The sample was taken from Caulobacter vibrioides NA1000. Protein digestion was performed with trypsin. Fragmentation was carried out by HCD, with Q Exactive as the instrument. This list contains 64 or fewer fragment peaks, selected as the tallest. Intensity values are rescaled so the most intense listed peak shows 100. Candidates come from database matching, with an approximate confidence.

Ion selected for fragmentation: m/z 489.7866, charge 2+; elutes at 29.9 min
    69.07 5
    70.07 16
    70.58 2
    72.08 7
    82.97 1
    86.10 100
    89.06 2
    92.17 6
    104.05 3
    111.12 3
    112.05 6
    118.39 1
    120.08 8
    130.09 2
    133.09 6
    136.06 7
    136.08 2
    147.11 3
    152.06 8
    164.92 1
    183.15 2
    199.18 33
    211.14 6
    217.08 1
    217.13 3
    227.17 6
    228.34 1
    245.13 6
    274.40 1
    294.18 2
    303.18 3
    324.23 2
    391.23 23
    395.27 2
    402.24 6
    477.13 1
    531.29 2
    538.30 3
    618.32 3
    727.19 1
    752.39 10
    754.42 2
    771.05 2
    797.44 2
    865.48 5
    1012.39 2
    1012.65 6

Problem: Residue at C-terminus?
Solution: K, that is, lysine.

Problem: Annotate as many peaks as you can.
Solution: 86.10 = imm. L/I | 199.18 = a(2) | 391.23 = y(3) | 70.07 = imm. P | 752.39 = y(6) | 120.08 = imm. F | 72.08 = imm. V | 245.13 = internal-FP | 227.17 = b(2) | 865.48 = y(7) | 538.30 = y(4) | 147.11 = y(1) | 217.13 = internal-FP-CO | 130.09 = y(1)-NH3 | 294.18 = y(2)

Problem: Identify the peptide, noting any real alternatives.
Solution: IIDVFPFK (prob. 99%)